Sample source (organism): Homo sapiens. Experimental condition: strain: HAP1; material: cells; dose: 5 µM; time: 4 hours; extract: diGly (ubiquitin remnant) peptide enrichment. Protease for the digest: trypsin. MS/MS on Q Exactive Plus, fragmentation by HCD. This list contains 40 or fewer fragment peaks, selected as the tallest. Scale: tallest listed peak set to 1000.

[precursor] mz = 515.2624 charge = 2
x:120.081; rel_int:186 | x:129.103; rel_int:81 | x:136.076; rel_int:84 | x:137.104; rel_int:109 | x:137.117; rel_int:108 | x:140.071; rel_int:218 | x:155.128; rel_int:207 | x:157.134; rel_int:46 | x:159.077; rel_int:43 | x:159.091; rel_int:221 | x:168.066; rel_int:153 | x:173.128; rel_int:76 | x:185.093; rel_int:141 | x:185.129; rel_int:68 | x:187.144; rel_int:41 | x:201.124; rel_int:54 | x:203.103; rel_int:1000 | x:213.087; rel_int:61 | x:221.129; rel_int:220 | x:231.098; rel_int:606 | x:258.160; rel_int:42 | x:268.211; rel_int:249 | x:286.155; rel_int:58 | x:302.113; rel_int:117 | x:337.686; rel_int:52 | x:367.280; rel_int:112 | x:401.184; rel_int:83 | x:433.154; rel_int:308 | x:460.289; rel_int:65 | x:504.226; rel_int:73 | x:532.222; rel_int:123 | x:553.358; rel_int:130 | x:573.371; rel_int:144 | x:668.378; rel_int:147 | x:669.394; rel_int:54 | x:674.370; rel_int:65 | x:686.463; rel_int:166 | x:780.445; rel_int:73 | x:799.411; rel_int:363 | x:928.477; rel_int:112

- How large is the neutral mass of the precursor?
  The calculation (m/z − 1.00728) × 2 returns 1028.510 Da.

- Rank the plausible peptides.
  TEMDWVLK[Label:13C(6)15N(2)]
Confidence: secure

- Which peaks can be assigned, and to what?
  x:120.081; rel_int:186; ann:unassigned | x:129.103; rel_int:81; ann:unassigned | x:136.076; rel_int:84; ann:unassigned | x:137.104; rel_int:109; ann:unassigned | x:137.117; rel_int:108; ann:y(1)-H2O | x:140.071; rel_int:218; ann:unassigned | x:155.128; rel_int:207; ann:y(1) | x:157.134; rel_int:46; ann:unassigned | x:159.077; rel_int:43; ann:unassigned | x:159.091; rel_int:221; ann:immonium W | x:168.066; rel_int:153; ann:unassigned | x:173.128; rel_int:76; ann:unassigned | x:185.093; rel_int:141; ann:unassigned | x:185.129; rel_int:68; ann:unassigned | x:187.144; rel_int:41; ann:unassigned | x:201.124; rel_int:54; ann:unassigned | x:203.103; rel_int:1000; ann:a(2) | x:213.087; rel_int:61; ann:b(2)-H2O | x:221.129; rel_int:220; ann:unassigned | x:231.098; rel_int:606; ann:b(2) | x:258.160; rel_int:42; ann:int WV-CO | x:268.211; rel_int:249; ann:y(2) | x:286.155; rel_int:58; ann:int WV | x:302.113; rel_int:117; ann:int DW | x:337.686; rel_int:52; ann:unassigned | x:367.280; rel_int:112; ann:y(3) | x:401.184; rel_int:83; ann:int DWV | x:433.154; rel_int:308; ann:int MDW | x:460.289; rel_int:65; ann:unassigned | x:504.226; rel_int:73; ann:unassigned | x:532.222; rel_int:123; ann:int MDWV | x:553.358; rel_int:130; ann:y(4) | x:573.371; rel_int:144; ann:unassigned | x:668.378; rel_int:147; ann:y(5) | x:669.394; rel_int:54; ann:unassigned | x:674.370; rel_int:65; ann:unassigned | x:686.463; rel_int:166; ann:unassigned | x:780.445; rel_int:73; ann:unassigned | x:799.411; rel_int:363; ann:unassigned | x:928.477; rel_int:112; ann:y(7)